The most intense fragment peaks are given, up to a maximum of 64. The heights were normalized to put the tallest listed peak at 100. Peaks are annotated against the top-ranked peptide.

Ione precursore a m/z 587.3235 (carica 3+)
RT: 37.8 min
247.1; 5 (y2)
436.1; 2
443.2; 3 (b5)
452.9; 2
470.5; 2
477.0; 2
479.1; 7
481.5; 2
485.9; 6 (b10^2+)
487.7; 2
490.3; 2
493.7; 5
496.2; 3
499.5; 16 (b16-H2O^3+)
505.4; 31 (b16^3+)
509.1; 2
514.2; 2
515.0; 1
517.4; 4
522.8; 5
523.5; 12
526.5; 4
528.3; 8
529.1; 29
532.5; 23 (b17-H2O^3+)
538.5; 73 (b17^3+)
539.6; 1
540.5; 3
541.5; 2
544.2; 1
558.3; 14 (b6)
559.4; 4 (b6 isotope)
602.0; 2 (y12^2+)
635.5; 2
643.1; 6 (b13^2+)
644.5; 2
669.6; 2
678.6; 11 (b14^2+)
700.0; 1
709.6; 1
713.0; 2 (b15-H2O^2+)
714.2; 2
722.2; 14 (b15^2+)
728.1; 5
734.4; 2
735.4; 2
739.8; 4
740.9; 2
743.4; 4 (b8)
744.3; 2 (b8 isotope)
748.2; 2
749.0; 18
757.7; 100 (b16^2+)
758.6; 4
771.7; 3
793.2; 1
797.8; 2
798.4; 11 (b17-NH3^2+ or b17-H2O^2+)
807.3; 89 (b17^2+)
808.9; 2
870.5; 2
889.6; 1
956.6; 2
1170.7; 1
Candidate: GSAKVDGKKVKADASAVE
Match confidence: almost certain
Elemental formula: C74H130N22O27 | Monoisotopic mass: 1758.9476 Da | Precursor error: +0.6 ppm | Intensity explained: 71% | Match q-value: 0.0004 | Residues the ladder does not order: G1-V5, G7-K8, K9-V10, K11-D13

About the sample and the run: The sample analysed here came from Schizosaccharomyces pombe OY26. The sample: strain: oy26; material: whole cell lysate; extract: in-gel digest with GluC. Digestion: Glu-C. Acquired on LTQ Orbitrap Elite with CID. Fragment tolerance: 0.5 m/z.